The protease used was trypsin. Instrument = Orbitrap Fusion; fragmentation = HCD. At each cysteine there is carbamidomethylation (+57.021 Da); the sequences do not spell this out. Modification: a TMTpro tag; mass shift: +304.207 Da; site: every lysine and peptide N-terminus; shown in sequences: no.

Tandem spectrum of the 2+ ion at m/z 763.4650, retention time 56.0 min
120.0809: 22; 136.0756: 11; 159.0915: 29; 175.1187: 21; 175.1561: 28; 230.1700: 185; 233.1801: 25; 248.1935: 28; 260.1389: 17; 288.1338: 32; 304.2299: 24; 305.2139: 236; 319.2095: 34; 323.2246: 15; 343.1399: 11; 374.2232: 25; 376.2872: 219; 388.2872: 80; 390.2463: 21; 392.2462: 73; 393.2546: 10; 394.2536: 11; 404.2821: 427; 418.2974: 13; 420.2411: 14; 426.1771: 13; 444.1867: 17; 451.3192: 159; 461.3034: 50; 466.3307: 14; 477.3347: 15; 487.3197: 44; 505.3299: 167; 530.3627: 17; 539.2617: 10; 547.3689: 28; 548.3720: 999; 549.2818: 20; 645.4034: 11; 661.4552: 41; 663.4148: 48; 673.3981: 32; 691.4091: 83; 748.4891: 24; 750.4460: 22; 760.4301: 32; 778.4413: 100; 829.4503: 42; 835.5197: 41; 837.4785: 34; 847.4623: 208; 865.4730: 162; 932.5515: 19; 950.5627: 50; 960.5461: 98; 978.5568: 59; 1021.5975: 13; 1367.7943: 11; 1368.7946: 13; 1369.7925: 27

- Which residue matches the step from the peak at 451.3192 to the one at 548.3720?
  Taking the difference yields 97.0528, in agreement with proline (P), residue mass 97.0528.

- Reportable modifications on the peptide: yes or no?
  Modifications to report: none.

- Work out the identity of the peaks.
  y1 (451.3192), y2 (548.3720), y3 (661.4552), y4 (748.4891), y5 (835.5197), y6 (1021.5975), b1 (404.2821), b2 (505.3299), b3 (691.4091), b4 (778.4413), b5 (865.4730), b6 (978.5568), y2-H2O (530.3627), b2-H2O (487.3197), b3-H2O (673.3981), b4-H2O (760.4301), b5-H2O (847.4623), b6-H2O (960.5461), a1 (376.2872), a2 (477.3347), a3 (663.4148), a4 (750.4460), a5 (837.4785), a6 (950.5627), int TW-CO (260.1389), int TW (288.1338), Imm-W (159.0915), whole tag (305.2139)

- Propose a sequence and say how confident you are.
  {"VTWSSIPK": "almost certain"}